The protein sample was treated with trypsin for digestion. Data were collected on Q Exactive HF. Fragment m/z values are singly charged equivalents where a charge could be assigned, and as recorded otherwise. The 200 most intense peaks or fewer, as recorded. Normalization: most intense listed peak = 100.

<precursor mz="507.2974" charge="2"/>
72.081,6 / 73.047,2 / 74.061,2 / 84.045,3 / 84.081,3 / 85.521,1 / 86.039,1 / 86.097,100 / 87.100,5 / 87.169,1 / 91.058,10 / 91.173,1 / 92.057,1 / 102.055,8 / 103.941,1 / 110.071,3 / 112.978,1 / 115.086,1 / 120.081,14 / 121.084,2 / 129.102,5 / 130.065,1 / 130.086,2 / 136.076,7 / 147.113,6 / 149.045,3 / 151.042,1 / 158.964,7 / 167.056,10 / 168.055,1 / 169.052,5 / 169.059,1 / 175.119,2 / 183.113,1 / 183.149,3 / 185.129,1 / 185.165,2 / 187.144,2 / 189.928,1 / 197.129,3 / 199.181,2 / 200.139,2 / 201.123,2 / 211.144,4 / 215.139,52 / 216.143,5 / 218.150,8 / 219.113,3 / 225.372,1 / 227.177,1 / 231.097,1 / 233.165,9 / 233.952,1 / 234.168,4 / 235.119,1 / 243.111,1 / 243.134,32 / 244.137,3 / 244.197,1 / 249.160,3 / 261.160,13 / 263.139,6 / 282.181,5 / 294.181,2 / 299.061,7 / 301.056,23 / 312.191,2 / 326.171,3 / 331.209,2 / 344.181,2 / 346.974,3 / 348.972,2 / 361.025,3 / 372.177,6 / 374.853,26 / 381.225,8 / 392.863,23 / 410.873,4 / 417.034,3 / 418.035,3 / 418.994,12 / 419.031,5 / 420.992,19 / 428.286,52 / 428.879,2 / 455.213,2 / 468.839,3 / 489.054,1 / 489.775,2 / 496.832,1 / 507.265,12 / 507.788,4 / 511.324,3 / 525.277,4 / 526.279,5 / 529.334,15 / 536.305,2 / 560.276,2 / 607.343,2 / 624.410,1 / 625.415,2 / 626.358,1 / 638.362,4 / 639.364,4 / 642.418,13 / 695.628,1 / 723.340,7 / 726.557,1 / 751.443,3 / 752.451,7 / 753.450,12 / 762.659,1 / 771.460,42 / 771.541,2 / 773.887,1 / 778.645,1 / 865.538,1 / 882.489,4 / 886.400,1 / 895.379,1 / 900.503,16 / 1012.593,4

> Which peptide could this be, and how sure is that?
1) LEELTPLAK, firm, 99%

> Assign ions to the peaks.
74.061,T immonium
84.045,E-H2O immonium
84.081,K-NH3 immonium
86.097,L/I immonium
87.100,L/I immonium M+1
102.055,E immonium
129.102,y(1)-H2O
130.086,y(1)-NH3
147.113,y(1)
183.149,internal PL-CO
185.129,internal LA
200.139,y(2)-H2O
201.123,y(2)-NH3
211.144,internal PL
215.139,a(2)
216.143,a(2) M+1
218.150,y(2)
243.134,b(2)
244.137,b(2) M+1
282.181,internal PLA
294.181,internal LTP-H2O
312.191,internal LTP
344.181,a(3)
372.177,b(3)
428.286,y(4)
511.324,y(5)-H2O
529.334,y(5)
624.410,y(6)-H2O
642.418,y(6)
753.450,y(7)-H2O
771.460,y(7)
882.489,y(8)-H2O
900.503,y(8)

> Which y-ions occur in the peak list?
y1, y2, y4, y5, y6, y7 and y8.

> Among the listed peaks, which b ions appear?
b2 and b3.

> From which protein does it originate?
4Fe-4S ferredoxin iron-sulfur binding domain protein (NVIE_000360, A0A060HBR3), residues 154 to 162.

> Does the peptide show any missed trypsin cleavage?
No.